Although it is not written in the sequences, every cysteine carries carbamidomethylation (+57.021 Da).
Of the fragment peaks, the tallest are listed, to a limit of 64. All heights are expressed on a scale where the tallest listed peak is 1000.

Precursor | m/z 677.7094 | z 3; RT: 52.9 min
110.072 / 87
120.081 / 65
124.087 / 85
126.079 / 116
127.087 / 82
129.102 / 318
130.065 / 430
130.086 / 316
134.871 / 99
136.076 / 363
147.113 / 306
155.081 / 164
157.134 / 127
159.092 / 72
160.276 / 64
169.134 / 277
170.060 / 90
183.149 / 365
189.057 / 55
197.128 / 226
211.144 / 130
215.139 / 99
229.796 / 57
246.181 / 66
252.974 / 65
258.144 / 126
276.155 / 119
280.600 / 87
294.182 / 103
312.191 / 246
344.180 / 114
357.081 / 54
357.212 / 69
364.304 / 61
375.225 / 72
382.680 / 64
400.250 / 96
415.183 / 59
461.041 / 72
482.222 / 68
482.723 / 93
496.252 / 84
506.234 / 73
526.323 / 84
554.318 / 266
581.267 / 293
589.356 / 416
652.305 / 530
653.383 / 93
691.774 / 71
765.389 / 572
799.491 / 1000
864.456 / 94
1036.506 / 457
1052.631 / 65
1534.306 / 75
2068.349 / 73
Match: ALDSHGAIVDGPVPITIEVK, 99%
Modifications: none
Calculated monoisotopic mass: 2030.1048 Da
Error: +0.8 ppm
Share of listed intensity explained: 72%
Bonds covered: 11 of 19
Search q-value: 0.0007
From protein: Cadherin-17 (Cdh17, Q9R100)
Residues: 97-116
Protein's organism: Mus musculus
Measured neutral mass: 2030.106 Da
Termini: one end was not made by the enzyme
Order taken from the database: A1-G6, P12-V13, P14-I15, T16-I17
Fragment ions: y7 799.491, b8 765.389, b7 652.305, b11 1036.506, y5 589.356, int PI-CO 183.149, y1-H2O 129.102, y1-NH3 130.086, y1 147.113, b6 581.267, int PV-CO 169.134, int PITIE 554.318, int PIT 312.191, int PV 197.128, int GP 155.081, int PI 211.144, a2 157.134, int TIE 344.180, int PVP 294.182, int IT 215.139, y7 2+ 400.250, b9 864.456, int PITIEV 653.383, imm H 110.072, int GP-CO 127.087, b5-H2O 506.234, y3 375.225, y3-H2O 357.212, y2 246.181, y10 1052.631

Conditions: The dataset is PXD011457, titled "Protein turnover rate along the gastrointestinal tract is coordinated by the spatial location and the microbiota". Sample species: Mus musculus. Experimental condition: treatment: germ-free. The proteins were cleaved with trypsin. Precursor fragmentation: HCD.